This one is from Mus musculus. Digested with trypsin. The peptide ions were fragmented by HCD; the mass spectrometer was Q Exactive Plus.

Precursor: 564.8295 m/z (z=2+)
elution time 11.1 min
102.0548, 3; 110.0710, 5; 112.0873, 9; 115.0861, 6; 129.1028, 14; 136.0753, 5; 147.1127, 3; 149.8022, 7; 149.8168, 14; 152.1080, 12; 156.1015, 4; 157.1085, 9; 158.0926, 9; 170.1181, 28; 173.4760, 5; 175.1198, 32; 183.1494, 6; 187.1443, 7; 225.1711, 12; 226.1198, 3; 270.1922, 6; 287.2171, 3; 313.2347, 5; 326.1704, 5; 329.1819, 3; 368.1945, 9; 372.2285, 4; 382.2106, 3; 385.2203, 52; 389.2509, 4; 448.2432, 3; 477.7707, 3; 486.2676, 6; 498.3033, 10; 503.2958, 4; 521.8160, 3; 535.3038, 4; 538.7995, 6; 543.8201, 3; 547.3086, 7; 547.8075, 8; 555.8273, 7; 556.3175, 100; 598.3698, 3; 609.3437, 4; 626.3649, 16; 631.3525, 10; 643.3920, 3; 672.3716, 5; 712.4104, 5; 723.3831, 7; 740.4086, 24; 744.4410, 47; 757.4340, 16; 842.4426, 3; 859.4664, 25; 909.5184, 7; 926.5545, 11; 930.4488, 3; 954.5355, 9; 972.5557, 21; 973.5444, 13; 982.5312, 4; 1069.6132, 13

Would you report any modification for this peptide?
Yes, the following: hydroxyisobutyrylation on K7.

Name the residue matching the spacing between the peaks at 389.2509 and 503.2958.
The distance between the peaks is 114.0449, which fits the residue mass of asparagine (N), 114.0429.

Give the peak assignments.
175.1198 = y1 | 389.2509 = y2 | 503.2958 = y3 | 631.3525 = y4 | 744.4410 = y5 | 859.4664 = y6 | 972.5557 = y7 | 270.1922 = b2 | 385.2203 = b3 | 498.3033 = b4 | 626.3649 = b5 | 740.4086 = b6 | 954.5355 = b7 | 477.7707 = b7^2 | 157.1085 = y1-H2O | 158.0926 = y1-NH3 | 372.2285 = y2-NH3 | 486.2676 = y3-NH3 | 842.4426 = y6-NH3 | 368.1945 = b3-NH3 | 609.3437 = b5-NH3 | 723.3831 = b6-NH3 | 598.3698 = a5 | 712.4104 = a6 | 555.8273 = precursor-H2O^2 | 556.3175 = precursor-NH3^2 | 329.1819 = int NK[hydroxyisobutyryl] | 112.0873 = imm R-NH3

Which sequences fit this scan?
RLDIQNK[hydroxyisobutyryl]R, probability 0.90

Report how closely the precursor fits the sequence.
The m/z calculates to 564.8278, so the error is +3.0 ppm.

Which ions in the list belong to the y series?
y1, y2, y3, y4, y5, y6 and y7.

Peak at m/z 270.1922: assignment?
Identity of m/z 270.1922: b2 - the first 2 residues (RL), charge 1+.